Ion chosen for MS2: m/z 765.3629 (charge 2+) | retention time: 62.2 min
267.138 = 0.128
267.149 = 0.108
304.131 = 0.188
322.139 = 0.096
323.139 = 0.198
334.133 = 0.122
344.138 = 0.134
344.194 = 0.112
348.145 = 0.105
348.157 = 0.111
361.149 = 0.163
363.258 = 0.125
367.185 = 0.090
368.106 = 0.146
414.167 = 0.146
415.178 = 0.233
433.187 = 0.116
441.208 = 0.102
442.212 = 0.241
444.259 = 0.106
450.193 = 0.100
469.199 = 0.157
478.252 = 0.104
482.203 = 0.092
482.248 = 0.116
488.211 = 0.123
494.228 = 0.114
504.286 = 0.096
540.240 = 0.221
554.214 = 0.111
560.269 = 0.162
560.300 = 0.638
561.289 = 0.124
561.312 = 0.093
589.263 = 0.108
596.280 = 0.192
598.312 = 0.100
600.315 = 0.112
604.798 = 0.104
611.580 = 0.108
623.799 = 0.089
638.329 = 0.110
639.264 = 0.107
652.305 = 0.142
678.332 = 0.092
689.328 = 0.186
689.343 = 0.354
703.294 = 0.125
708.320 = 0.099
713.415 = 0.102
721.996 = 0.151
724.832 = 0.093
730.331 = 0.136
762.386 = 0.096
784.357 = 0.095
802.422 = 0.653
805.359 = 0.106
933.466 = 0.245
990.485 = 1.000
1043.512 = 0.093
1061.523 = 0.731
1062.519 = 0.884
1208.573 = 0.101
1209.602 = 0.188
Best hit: SSFFAGMLEGELNK (very high, 99%)
Calculated mass: 1528.7232 Da
Precursor error: -7.8 ppm
Explained intensity: 49%
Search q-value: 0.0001
Precursor neutral mass: 1528.711 Da
Assigned peaks:
560.300  y5
689.343  y6
802.422  y7
933.466  y8
990.485  y9
1061.523  y10
604.798  y11^2
678.332  y12^2
322.139  b3
469.199  b4
540.240  b5
1043.512  y10-H2O
596.280  y11-NH3^2
304.131  b3-H2O
441.208  a4
1062.519  y10 13C

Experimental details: The sample: organism: Macaca fascicularis; material: sperm. The peptides come from proteins digested with trypsin. Mass spectrometer used: timsTOF Pro.